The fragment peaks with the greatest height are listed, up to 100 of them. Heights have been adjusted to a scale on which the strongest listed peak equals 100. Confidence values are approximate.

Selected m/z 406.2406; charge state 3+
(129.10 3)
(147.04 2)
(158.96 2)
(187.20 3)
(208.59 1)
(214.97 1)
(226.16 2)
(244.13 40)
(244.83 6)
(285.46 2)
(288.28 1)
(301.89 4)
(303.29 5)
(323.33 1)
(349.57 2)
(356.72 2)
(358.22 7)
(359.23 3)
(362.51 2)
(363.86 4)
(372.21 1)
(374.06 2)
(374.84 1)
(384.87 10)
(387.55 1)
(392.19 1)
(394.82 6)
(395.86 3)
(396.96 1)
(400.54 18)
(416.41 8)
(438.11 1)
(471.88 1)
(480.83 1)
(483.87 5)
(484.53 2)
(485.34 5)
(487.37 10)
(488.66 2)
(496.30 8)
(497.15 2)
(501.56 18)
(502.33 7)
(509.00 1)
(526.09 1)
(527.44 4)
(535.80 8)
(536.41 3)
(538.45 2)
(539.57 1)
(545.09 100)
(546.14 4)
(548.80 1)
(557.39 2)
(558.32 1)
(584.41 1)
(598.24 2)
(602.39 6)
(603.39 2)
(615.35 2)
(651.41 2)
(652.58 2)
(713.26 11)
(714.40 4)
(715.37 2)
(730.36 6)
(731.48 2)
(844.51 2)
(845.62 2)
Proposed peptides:
1) KPFELDAIRK (prob. 0.99)
Modified residues: none; Formula: C56H93N15O15; Error: +2.0 ppm; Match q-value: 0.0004; Source protein: Aspartate-semialdehyde dehydrogenase (asd, A0ABY6H9Y6); Neutral mass: 1215.700 Da; Order taken from the database: E4-L5, R9-K10
Ions assigned: 303.29 -> y2 +RK, 416.41 -> y3 +I, 487.37 -> y4 +A, 244.13 -> y4++, 602.39 -> y5 +D, 301.89 -> y5++, 844.51 -> y7 +EL, 496.30 -> y8++ +F, 545.09 -> y9++ +P, 187.20 -> b3++ +KPF, 730.36 -> b6 +ELD, 129.10 -> y1-H2O, 485.34 -> b4-NH3, 400.54 -> precursor-H2O+++, 603.39 -> y5 isotope, 731.48 -> b6 isotope

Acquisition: The study's record names Acetobacterium wieringae and Anaerotignum neopropionicum DSM 3847. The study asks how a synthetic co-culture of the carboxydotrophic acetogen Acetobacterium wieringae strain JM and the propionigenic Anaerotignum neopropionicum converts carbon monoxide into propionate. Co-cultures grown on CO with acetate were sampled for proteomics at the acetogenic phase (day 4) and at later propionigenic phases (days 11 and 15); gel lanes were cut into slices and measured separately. Experimental condition: strain: Acetobacterium wieringae strain JM + Anaerotignum neopropionicum DSM 3847; material: cell pellet; treatment: carbon monoxide with 20 mM acetate; medium: basal medium with 1 mM formate, 0.1 g/L yeast extract, 20 mM acetate, CO/N2/CO2 (50:30:20) headspace; time: day 4; extract: SDS lysate, in-gel trypsin digest; fraction: gel slice 2. Enzyme: trypsin. How were the spectra acquired? On LTQ Orbitrap, using CID. Low-resolution MS/MS; allow 0.5 m/z on fragment masses.